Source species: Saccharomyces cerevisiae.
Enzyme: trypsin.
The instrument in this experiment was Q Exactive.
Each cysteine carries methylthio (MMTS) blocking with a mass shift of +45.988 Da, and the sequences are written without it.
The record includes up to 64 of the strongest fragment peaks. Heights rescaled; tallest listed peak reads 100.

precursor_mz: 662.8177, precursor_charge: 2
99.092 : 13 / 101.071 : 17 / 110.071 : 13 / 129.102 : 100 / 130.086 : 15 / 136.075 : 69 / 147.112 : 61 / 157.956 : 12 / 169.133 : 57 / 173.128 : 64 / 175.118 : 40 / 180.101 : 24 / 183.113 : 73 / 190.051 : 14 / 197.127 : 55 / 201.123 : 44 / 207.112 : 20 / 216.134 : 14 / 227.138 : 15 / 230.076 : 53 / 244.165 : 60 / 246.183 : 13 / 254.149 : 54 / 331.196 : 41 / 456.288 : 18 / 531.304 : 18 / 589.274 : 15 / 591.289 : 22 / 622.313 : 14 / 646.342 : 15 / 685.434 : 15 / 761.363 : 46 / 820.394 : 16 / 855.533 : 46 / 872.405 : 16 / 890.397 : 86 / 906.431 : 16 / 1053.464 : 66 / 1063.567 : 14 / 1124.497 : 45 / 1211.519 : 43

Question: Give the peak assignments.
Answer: 147.11 y1 +K, 244.17 y2 +P, 331.20 y3 +S, 531.30 y5 +SL, 646.34 y6 +D, 761.36 y7 +D, 890.40 y8 +E, 1053.46 y9 +Y, 1124.50 y10 +A, 1211.52 y11 +S, 201.12 b2 +LS, 129.10 y1-H2O, 130.09 y1-NH3, 227.14 y2-NH3, 872.41 y8-H2O, 183.11 b2-H2O, 254.15 b3-H2O, 173.13 a2, 136.08 Imm-Y

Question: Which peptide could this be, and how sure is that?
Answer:
1. LSAYEDDSLSPK (prob. 99%)

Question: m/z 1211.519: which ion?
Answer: The ion y11 accounts for m/z 1211.519: the last 11 residues (SAYEDDSLSPK), charge 1+.